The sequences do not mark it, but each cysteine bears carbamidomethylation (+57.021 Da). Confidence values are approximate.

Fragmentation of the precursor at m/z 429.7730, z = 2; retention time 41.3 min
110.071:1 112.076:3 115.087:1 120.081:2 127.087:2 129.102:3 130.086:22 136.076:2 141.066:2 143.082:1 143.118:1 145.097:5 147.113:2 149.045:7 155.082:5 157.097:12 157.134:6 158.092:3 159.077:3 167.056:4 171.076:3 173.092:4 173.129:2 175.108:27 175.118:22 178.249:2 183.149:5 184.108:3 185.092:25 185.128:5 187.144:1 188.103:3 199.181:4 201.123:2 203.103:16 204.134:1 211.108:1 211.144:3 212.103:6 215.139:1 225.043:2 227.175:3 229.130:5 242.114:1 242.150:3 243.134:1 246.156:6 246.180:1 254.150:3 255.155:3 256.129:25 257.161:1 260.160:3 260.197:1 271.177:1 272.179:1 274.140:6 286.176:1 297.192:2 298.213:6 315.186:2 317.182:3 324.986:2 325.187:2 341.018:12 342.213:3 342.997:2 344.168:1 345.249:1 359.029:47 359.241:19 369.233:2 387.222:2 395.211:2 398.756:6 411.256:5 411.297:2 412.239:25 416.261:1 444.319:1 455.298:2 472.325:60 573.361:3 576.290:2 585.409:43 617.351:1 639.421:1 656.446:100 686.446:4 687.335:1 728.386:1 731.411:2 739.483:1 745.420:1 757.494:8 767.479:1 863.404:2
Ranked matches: {"TTAILIAR": "99%"}
Mods: none
Elemental formula: C38H71N11O11
Matched intensity: 62%
Source protein: Glia-derived nexin (SERPINE2, P07093)
Residues: 358-365
Organism: Homo sapiens
Specificity: one end was not made by the enzyme
Annotated peaks: 656.45: y6, 472.33: y4, 585.41: y5, 175.11: a2, 256.13: b3-H2O, 185.09: b2-H2O, 175.12: y1, 359.24: y3, 203.10: b2, 757.49: y7, 157.13: int AI-CO, 274.14: b3, 298.21: int AIL, 246.16: y2, 229.13: y2-NH3, 155.08: int TA-H2O, 145.10: int TA-CO, 185.13: int AI, 199.18: int IL-CO, 173.09: int TA, 227.18: int IL, 342.21: y3-NH3, 158.09: y1-NH3, 455.30: y4-NH3, 387.22: b4, 411.30: int AILI, 286.18: int TAI, 639.42: y6-NH3, 739.48: y7-H2O

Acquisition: The sample was taken from Homo sapiens. The sample was digested using trypsin. Note that the data were acquired on Orbitrap Fusion Lumos with HCD fragmentation.